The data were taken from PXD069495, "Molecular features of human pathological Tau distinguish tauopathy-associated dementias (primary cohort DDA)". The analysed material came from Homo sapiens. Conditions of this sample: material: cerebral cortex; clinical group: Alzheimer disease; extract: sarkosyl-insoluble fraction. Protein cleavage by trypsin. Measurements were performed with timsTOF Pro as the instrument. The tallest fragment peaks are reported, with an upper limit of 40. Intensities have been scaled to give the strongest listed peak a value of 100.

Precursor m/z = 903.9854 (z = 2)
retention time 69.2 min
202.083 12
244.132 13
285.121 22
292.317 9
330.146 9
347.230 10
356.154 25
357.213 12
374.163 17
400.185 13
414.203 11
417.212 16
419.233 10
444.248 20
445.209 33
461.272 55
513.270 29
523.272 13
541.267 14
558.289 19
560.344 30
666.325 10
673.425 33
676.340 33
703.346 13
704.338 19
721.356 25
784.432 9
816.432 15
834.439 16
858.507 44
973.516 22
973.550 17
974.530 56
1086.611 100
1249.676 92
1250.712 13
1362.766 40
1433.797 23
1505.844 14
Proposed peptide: NSTAALYIDGQLVNTVK
Confidence in the match: near certain
Calculated monoisotopic mass: 1805.9523 Da
Share of listed intensity explained: 74%
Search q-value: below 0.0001
Protein's organism: Homo sapiens
Interpreted peaks:
- b_2, 202.083
- b_3-18, 285.121
- y_3, 347.230
- b_4-18, 356.154
- int(TAAL), 357.213
- b_4, 374.163
- a_5, 417.212
- y_4-17, 444.248
- b_5, 445.209
- y_4, 461.272
- b_6-17, 541.267
- b_6, 558.289
- y_5, 560.344
- y_6, 673.425
- b_7-18, 703.346
- b_7-17, 704.338
- b_7, 721.356
- b_8-18, 816.432
- b_8, 834.439
- y_8, 858.507
- y_9, 973.516
- y_10, 1086.611
- y_11, 1249.676
- y_12, 1362.766
- y_13, 1433.797